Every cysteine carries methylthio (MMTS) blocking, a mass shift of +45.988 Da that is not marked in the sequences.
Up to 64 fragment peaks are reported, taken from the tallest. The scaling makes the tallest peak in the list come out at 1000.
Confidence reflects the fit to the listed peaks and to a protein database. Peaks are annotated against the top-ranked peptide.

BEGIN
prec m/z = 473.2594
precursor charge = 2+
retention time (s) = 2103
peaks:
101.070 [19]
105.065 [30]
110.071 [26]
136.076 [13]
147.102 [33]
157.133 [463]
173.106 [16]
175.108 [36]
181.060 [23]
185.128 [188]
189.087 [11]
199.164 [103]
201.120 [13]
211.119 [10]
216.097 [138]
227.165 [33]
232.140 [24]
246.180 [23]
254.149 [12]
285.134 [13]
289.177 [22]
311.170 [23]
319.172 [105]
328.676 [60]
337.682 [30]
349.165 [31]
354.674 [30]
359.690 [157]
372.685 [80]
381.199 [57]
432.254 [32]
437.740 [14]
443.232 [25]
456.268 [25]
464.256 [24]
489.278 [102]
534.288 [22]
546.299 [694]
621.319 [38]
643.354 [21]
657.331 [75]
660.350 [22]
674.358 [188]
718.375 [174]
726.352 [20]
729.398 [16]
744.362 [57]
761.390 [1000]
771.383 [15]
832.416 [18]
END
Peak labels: 232.140 [y2 +GR] | 319.172 [y3 +S] | 432.254 [y4 +I] | 489.278 [y5 +G] | 546.299 [y6 +G] | 674.358 [y7 +Q] | 337.682 [y7(2+)] | 761.390 [y8 +S] | 381.199 [y8(2+)] | 437.740 [y9(2+) +I] | 185.128 [b2 +AI] | 657.331 [y7-NH3] | 328.676 [y7-H2O(2+)] | 744.362 [y8-NH3] | 372.685 [y8-NH3(2+)] | 254.149 [b3-H2O] | 157.133 [a2] | 464.256 [parent-H2O(2+)] | 216.097 [int SQ] | 101.070 [Q immonium]
Rank 1: AISQGGISGR
Posterior probability: 99%
Elemental formula: C38H68N14O14
Precursor error: +0.3 ppm
Explained intensity: 76%
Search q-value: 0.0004

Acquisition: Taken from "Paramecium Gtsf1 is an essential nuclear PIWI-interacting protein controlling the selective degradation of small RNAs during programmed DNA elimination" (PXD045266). Organism of origin: Paramecium triaurelia. The digesting enzyme was trypsin. The measurements were made on LTQ Orbitrap Elite.